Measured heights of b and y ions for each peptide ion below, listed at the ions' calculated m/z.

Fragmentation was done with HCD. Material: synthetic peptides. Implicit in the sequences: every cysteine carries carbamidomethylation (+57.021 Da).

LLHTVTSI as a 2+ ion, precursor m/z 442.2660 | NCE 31
110.071	36	immonium H
132.102	100	y1
219.134	75	y2
364.234	34	b3
385.724	7	y7²⁺
465.282	30	b4
564.350	20	b5
665.398	14	b6
752.430	15	b7

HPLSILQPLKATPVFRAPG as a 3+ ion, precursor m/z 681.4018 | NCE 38
173.092	11	y2
235.119	60	b2
244.129	4	y3
331.205	9	b6²⁺
348.203	5	b3
372.214	5	y7²⁺
395.235	3	b7²⁺
400.230	5	y4
435.235	7	b4
443.761	2	b8²⁺
500.303	10	b9²⁺
522.303	6	y10²⁺
547.299	11	y5
548.319	26	b5
627.372	6	y12²⁺
646.367	9	y6
661.403	26	b6
743.420	100	y7
789.462	27	b7
844.468	32	y8
848.001	3	y16²⁺
904.543	3	y17²⁺
915.505	67	y9
953.070	2	y18²⁺
999.599	6	b9
1043.600	31	y10
1156.684	10	y11
1253.736	47	y12
1381.795	7	y13
1494.879	4	y14

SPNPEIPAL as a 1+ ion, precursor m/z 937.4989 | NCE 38
132.102	1	y1
185.092	58	b2
203.139	7	y2
299.135	44	b3
300.192	59	y3
396.188	20	b4
413.276	7	y4
525.230	100	b5
638.314	6	b6

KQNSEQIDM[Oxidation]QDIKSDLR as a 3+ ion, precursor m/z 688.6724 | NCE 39
175.119	22	y1
257.161	5	b2
288.203	100	y2
309.682	2	y5²⁺
366.224	2	y6²⁺
371.204	3	b3
403.230	4	y3
458.236	3	b4
490.262	17	y4
561.285	1	y9²⁺
587.278	6	b5
618.357	22	y5
715.337	7	b6
731.441	16	y6
828.421	3	b7
846.468	13	y7
943.448	5	b8
974.527	5	y8
1121.562	1	y9

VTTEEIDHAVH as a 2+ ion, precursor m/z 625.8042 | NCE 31
156.077	100	y1
201.123	14	b2
255.145	43	y2
463.241	9	y4
525.746	26	y9²⁺
560.256	3	b5
576.270	16	y10²⁺
578.268	8	y5
691.352	8	y6
820.395	9	y7
949.437	13	y8
996.463	4	b9
1050.485	16	y9
1095.532	11	b10
1151.533	6	y10

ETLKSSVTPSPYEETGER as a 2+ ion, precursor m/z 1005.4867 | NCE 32
175.119	7	y1
231.098	11	b2
344.182	5	b3
361.183	3	y3
462.231	11	y4
472.277	8	b4
559.309	13	b5
591.273	9	y5
646.341	7	b6
720.316	3	y6
745.409	13	b7
833.900	18	y15²⁺
846.457	13	b8
883.379	1	y7
890.442	5	y16²⁺
940.965	2	y17²⁺
980.432	16	y8
1030.542	2	b10
1067.464	7	y9
1164.517	100	y10
1265.564	59	y11
1364.633	13	y12
1451.665	18	y13
1538.697	26	y14

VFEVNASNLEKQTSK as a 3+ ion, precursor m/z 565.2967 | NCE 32
147.113	10	y1
234.145	14	y2
247.144	48	b2
335.193	16	y3
376.187	21	b3
463.251	10	y4
474.261	3	y8²⁺
475.255	1	b4
517.777	15	y9²⁺
553.296	20	y10²⁺
591.346	20	y5
610.318	67	y11²⁺
659.852	66	y12²⁺
720.389	20	y6
724.373	100	y13²⁺
797.907	44	y14²⁺
833.473	15	y7
947.516	19	y8
1034.548	38	y9
1105.585	21	y10
1219.628	20	y11
1318.696	3	y12